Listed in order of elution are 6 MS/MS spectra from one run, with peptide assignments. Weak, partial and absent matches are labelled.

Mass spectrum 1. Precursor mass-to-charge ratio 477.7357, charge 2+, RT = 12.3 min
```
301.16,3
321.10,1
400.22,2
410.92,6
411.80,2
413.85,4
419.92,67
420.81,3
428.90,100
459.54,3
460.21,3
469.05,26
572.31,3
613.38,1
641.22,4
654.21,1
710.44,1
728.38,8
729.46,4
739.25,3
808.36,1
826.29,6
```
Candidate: unassigned

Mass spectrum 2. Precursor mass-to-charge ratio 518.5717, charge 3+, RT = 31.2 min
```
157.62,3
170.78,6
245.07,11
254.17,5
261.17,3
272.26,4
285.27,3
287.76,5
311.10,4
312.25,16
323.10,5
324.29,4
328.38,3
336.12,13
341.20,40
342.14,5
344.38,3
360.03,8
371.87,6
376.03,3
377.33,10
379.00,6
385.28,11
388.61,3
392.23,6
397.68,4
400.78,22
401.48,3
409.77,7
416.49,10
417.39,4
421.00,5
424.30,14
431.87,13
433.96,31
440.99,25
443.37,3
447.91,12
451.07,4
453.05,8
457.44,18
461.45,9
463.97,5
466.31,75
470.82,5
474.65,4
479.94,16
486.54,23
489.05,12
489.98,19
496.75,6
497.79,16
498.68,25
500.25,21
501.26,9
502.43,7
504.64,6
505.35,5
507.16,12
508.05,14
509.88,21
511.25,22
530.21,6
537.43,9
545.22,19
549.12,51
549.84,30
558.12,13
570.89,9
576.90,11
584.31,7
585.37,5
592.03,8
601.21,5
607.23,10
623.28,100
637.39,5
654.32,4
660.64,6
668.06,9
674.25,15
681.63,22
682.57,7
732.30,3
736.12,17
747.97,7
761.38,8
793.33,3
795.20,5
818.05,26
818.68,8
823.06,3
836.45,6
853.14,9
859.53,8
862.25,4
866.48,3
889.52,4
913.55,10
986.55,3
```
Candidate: RQEMESGITT[Phospho]PPK
Probability correct: 75%
Next best: RQEMESGIT[Phospho]TPPK 20%
The fragments leave the site open.
Ion assignments (best match): 341.20 [y3+]; 623.28 [y5+]; 312.25 [y5++]; 793.33 [y7+]; 440.99 [y8++]; 570.89 [y10++]; 285.27 [b2+]; 545.22 [b4+]; 674.25 [b5+]; 761.38 [b6+]; 409.77 [b7++]; 466.31 [b8++]; 424.30 [y4-H3PO4+]; 400.78 [b7-H2O++]; 607.23 [b10++ or b11-H3PO4++]

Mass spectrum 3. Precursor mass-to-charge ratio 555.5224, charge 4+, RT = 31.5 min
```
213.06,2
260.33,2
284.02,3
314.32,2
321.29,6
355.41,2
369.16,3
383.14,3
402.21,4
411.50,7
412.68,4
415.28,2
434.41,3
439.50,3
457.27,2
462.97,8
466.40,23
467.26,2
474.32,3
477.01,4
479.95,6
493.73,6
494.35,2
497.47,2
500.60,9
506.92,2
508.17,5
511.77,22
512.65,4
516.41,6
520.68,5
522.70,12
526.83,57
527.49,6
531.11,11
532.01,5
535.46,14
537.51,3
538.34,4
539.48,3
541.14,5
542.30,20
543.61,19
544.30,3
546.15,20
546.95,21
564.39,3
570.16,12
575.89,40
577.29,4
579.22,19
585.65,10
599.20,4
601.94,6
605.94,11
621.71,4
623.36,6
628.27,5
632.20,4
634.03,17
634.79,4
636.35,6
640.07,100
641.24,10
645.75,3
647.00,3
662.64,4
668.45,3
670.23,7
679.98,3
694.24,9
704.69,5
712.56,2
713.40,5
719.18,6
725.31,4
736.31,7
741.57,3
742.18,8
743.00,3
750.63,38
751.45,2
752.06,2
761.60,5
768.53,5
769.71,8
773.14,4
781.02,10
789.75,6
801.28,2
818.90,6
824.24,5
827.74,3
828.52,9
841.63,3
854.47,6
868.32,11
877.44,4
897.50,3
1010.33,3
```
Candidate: ETAPLEGDQQQGDERVPPPR
Probability correct: 99%
Ion assignments: 369.16 [y3+]; 466.40 [y4+]; 511.77 [y9++]; 575.89 [y10++]; 640.07 [y11++]; 570.16 [y15+++]; 535.46 [b10++]; 781.02 [y14-H2O++]; 868.32 [b16-H2O++]; 467.26 [y4+ M+1]

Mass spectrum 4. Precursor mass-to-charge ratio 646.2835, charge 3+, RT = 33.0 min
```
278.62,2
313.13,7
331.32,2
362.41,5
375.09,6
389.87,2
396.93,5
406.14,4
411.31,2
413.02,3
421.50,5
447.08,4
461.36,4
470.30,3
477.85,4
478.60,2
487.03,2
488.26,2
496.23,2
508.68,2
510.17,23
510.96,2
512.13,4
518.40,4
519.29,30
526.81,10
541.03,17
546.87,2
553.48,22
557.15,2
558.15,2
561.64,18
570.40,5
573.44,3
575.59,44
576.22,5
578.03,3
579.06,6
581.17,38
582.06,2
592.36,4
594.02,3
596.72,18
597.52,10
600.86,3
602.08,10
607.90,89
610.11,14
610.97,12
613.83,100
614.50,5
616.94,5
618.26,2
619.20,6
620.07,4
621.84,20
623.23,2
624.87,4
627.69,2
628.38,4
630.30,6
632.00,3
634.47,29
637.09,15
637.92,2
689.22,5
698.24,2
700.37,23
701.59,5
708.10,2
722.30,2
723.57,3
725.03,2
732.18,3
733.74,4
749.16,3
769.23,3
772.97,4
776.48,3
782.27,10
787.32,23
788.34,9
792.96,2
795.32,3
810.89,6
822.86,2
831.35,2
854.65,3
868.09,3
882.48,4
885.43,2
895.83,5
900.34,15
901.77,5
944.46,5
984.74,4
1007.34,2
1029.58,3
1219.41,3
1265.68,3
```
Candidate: S[Phospho]SRRSS[Phospho]SELSPEVVEK
Probability correct: 20%
Next best: SSRRS[Phospho]S[Phospho]SELSPEVVEK 15%; S[Phospho]SRRS[Phospho]SSELSPEVVEK 15%; S[Phospho]SRRSSS[Phospho]ELSPEVVEK 10%; something else 40%
The fragments leave the site open.
Ion assignments (best match): 375.09 [y3+]; 700.37 [y6+]; 787.32 [y7+]; 900.34 [y8+]; 1029.58 [y9+]; 561.64 [y14+++]; 519.29 [b8++]; 575.59 [b9++]; 831.35 [b14++]; 895.83 [b15++]; 313.13 [b3-H3PO4+]; 278.62 [b5-H3PO4++]; 470.30 [b8-H3PO4++]; 510.17 [b8-H2O++]; 526.81 [b9-H3PO4++]; 570.40 [b10-H3PO4++]; 610.11 [b10-H2O++]; 637.09 [b5-NH3+ or y12-H3PO4++]; 782.27 [b14-H3PO4++ or b13++]; 613.83 [precursor-H3PO4+++]; 788.34 [y7+ M+1]

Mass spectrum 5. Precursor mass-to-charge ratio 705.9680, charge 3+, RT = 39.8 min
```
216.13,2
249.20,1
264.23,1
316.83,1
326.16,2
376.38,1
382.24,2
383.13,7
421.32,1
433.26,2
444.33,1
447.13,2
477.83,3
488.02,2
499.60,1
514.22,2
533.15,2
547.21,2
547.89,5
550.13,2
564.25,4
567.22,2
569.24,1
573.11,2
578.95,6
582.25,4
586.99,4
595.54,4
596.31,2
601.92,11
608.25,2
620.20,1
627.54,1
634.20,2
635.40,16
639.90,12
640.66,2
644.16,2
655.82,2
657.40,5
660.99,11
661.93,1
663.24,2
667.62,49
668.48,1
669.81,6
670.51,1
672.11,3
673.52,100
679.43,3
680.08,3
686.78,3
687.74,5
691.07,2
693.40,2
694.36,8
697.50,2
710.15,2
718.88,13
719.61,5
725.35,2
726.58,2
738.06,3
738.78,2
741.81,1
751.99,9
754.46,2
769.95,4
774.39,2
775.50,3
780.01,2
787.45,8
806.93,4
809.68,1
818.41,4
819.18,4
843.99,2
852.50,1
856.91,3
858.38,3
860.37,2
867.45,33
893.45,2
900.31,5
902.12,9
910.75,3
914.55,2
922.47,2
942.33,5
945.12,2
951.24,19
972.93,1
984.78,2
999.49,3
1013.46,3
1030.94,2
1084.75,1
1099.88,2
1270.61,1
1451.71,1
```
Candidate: TNS[Phospho]PSIS[Phospho]PSMLSNAEHKR
Probability correct: 98%
Ion assignments: 477.83 [y8++]; 586.99 [y10++]; 635.40 [y11++]; 718.88 [y12++]; 775.50 [y13++]; 867.45 [y15++]; 951.24 [y16++]; 383.13 [b3+]; 680.08 [b6+]; 738.78 [b13++]; 669.81 [y12-H3PO4++]; 726.58 [y13-H3PO4++]; 769.95 [y14-H3PO4++]; 818.41 [y15-H3PO4++]; 902.12 [y16-H3PO4++]; 601.92 [y16-H3PO4+++]; 639.90 [y17-H3PO4+++]; 550.13 [b5-NH3+]; 582.25 [b6-H3PO4+]; 663.24 [b6-NH3+]; 673.52 [precursor-H3PO4+++]

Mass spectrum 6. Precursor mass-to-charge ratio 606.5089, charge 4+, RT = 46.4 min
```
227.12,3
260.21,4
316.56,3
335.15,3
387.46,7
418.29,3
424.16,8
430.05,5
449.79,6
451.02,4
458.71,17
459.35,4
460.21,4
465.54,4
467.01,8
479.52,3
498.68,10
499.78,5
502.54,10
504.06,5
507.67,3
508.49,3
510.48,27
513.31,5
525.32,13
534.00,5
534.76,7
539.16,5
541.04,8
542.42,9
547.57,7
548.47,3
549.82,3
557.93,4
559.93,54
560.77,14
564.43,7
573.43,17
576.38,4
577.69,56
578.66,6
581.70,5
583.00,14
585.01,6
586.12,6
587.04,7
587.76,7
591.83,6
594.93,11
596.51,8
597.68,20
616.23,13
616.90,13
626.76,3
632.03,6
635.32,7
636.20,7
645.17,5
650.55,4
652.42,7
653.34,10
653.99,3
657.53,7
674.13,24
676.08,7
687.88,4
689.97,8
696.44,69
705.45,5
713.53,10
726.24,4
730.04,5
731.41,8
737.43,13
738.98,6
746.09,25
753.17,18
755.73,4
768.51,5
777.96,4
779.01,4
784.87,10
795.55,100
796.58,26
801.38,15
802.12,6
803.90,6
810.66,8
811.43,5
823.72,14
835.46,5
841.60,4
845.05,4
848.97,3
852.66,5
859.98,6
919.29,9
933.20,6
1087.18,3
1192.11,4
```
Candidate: STS[Phospho]PHDVDLC[Carbamidomethyl]LVSPC[Carbamidomethyl]EFSHR
Probability correct: 70%
Next best: S[Phospho]TSPHDVDLC[Carbamidomethyl]LVSPC[Carbamidomethyl]EFSHR 15%; ST[Phospho]SPHDVDLC[Carbamidomethyl]LVSPC[Carbamidomethyl]EFSHR 10%
The fragments leave the site open.
Ion assignments (best match): 835.46 [y6+]; 467.01 [y7++]; 510.48 [y8++]; 559.93 [y9++]; 616.23 [y10++]; 696.44 [y11++]; 753.17 [y12++]; 502.54 [y12+++]; 919.29 [b8+]; 653.34 [b11++]; 801.38 [y13-H2O++]; 737.43 [b13-H2O++]

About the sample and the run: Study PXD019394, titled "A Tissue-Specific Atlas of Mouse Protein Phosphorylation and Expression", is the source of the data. Biological source: Mus musculus. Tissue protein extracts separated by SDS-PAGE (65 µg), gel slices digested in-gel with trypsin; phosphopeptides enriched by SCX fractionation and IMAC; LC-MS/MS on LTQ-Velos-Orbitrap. Protein cleavage by trypsin. The data were collected using CID fragmentation. Fragment tolerance: 0.5 m/z.